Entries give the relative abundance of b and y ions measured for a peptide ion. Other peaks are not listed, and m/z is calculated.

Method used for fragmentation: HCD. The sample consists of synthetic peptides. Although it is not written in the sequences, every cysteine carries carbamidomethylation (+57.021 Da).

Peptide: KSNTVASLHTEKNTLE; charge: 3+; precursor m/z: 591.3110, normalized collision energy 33
148.06, 100 "y1"
261.14, 65 "y2"
486.24, 55 "y8 2+"
801.45, 53 "b8"
469.76, 49 "b9 2+"
834.42, 47 "y7"
756.39, 38 "b14 2+"
822.42, 38 "y15 2+"
688.36, 38 "b7"
705.87, 34 "b13 2+"
530.29, 32 "b5"
648.85, 27 "b12 2+"
971.48, 24 "y8"
584.80, 22 "b11 2+"
733.37, 21 "y6"
586.30, 21 "y10 2+"
601.33, 20 "b6"
216.13, 19 "b2"
604.33, 19 "y5"
671.35, 18 "y12 2+"
520.28, 17 "b10 2+"
778.90, 15 "y14 2+"
476.24, 14 "y4"
621.82, 13 "y11 2+"
812.94, 12 "b15 2+"
721.88, 10 "y13 2+"
330.18, 10 "b3"
431.22, 10 "b4"
1242.63, 9 "y11"
1168.60, 7 "b11"
938.51, 7 "b9"
362.19, 6 "y3"
1171.60, 6 "y10"
265.65, 4 "b5 2+"
1084.56, 4 "y9"
344.68, 3 "b7 2+"
542.79, 3 "y9 2+"
1039.55, 3 "b10"
1341.70, 2 "y12"
1296.69, 2 "b12"
301.17, 2 "b6 2+"

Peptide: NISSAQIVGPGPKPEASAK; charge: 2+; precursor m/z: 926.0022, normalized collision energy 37
1038.56, 100 "y11"
602.31, 88 "y6"
228.13, 76 "b2"
981.54, 54 "y10"
1137.63, 52 "y12"
601.29, 22 "b6"
1250.71, 20 "y13"
827.46, 20 "y8"
315.17, 18 "b3"
884.48, 16 "y9"
147.11, 14 "y1"
473.24, 14 "b5"
376.22, 13 "y4"
305.18, 12 "y3"
218.15, 11 "y2"
714.38, 10 "b7"
1623.87, 6 "y17"
1449.81, 5 "y15"
519.78, 5 "y11 2+"
1536.84, 5 "y16"
569.32, 5 "y12 2+"
730.41, 4 "y7"
812.44, 4 "y17 2+"

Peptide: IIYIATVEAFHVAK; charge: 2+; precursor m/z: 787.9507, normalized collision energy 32
1072.58, 100 "y10"
227.18, 95 "b2"
390.24, 78 "b3"
1001.54, 61 "y9"
1348.73, 50 "y12"
1185.66, 36 "y11"
801.43, 35 "y7"
900.49, 24 "y8"
672.38, 22 "y6"
454.28, 22 "y4"
601.35, 13 "y5"
218.15, 9 "y2"
317.22, 7 "y3"
674.87, 7 "y12 2+"
147.11, 7 "y1"
503.32, 6 "b4"
593.33, 4 "y11 2+"
401.22, 3 "y7 2+"

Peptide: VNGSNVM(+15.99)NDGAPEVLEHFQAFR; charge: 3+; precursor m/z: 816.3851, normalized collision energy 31
686.85, 100 "y11 2+"
1372.70, 88 "y11"
934.45, 46 "y7"
1047.54, 44 "y8"
805.41, 42 "y6"
750.88, 38 "y13 2+"
668.35, 34 "y5"
938.94, 33 "y16 2+"
865.42, 27 "y15 2+"
214.12, 21 "b2"
521.28, 21 "y4"
175.12, 20 "y1"
1146.61, 16 "y9"
271.14, 15 "b3"
808.40, 14 "y14 2+"
403.21, 12 "y6 2+"
393.22, 12 "y3"
472.22, 12 "b5"
573.81, 12 "y9 2+"
988.47, 12 "y17 2+"
722.37, 11 "y12 2+"
1500.76, 11 "y13"
358.17, 8 "b4"
524.27, 7 "y8 2+"
1117.52, 6 "y20 2+"
1275.65, 6 "y10"
322.19, 6 "y2"
1045.49, 5 "y18 2+"
1089.01, 5 "y19 2+"
467.73, 4 "y7 2+"
571.28, 4 "b6"
1075.45, 3 "b11"